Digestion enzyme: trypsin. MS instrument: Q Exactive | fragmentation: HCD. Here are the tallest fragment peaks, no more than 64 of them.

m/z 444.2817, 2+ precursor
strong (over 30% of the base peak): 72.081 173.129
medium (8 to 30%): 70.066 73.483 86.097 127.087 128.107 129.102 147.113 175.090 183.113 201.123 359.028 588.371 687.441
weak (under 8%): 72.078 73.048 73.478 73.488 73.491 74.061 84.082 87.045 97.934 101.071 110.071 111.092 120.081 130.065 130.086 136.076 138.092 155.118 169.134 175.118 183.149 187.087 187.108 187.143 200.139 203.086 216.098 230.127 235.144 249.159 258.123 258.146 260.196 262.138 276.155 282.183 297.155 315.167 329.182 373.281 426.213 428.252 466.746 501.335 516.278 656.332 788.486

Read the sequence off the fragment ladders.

Precursor record: m/z 444.2817 | charge 2+ | neutral mass 886.549 Da.

y series | from C-terminus | start H2O + H+ (19.018):
y1 147.113: +128.095 = K
y2 260.196: +113.083 = L/I
y3 373.281: +113.085 = L/I
y4 501.335: +128.054 = Q
y5 588.371: +87.036 = S
y6 687.441: +99.070 = V
y7 788.486: +101.045 = T
Remaining mass between the last y ion and MH+: 99.07 = V

It matches VTVSQLLK, which is 886.549 Da by calculation. Telling L from I takes more than these masses.

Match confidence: firm
Interpreted peaks: 72.081 -> Imm-V; 74.061 -> Imm-T; 84.082 -> Imm-K-NH3; 86.097 -> Imm-L/I; 101.071 -> Imm-Q; 129.102 -> y1-H2O; 130.086 -> y1-NH3; 147.113 -> y1; 173.129 -> a2; 183.113 -> b2-H2O; 187.108 -> internal-VS; 201.123 -> b2; 216.098 -> internal-SQ; 260.196 -> y2; 282.183 -> b3-H2O; 297.155 -> internal-VSQ-H2O; 315.167 -> internal-VSQ; 329.182 -> internal-SQL; 373.281 -> y3; 428.252 -> internal-VSQL; 501.335 -> y4; 588.371 -> y5; 687.441 -> y6; 788.486 -> y7